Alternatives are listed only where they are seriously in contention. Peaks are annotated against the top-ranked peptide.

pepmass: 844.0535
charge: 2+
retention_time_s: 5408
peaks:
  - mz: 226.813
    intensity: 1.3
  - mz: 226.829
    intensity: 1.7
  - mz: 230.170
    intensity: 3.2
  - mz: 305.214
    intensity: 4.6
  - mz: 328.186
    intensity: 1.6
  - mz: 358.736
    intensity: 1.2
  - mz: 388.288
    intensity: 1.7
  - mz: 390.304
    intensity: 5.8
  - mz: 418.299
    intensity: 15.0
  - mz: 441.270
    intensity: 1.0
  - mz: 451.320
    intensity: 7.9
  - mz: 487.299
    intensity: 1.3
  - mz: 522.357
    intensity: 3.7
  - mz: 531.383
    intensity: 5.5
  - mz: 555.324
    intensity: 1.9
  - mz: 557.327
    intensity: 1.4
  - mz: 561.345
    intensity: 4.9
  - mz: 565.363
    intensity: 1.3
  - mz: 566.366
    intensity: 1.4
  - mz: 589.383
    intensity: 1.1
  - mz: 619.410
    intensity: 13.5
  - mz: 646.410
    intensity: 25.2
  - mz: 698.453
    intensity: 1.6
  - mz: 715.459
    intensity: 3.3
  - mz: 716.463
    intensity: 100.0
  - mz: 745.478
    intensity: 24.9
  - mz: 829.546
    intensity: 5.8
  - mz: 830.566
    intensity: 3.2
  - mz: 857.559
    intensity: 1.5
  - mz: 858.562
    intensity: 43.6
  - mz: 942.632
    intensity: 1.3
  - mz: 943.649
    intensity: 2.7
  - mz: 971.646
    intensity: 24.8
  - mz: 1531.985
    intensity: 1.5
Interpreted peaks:
m/z 451.320: y1+
m/z 522.357: y2+
m/z 619.410: y3+
m/z 716.463: y4+
m/z 829.546: y5+
m/z 942.632: y6+
m/z 418.299: b1+
m/z 531.383: b2+
m/z 646.410: b3+
m/z 745.478: b4+
m/z 858.562: b5+
m/z 971.646: b6+
m/z 698.453: y4-H2O+
m/z 390.304: a1+
m/z 830.566: a5+
m/z 943.649: a6+
m/z 328.186: int LDV
m/z 441.270: int LDVL
m/z 305.214: tag ion
Proposed peptide: (+304.21)-ILDVLIPPAK(+304.21), very strong
Modified residues: a TMTpro tag on the N-terminus and a TMTpro tag on K10
Calculated monoisotopic mass: 1686.0941 Da
Precursor mass error: -1.0 ppm
Backbone bonds with an ion: 9 of 9
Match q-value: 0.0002
Precursor neutral mass: 1686.092 Da
Order taken from the database: none

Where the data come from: The sample was digested using trypsin. Instrument = Orbitrap Fusion Lumos.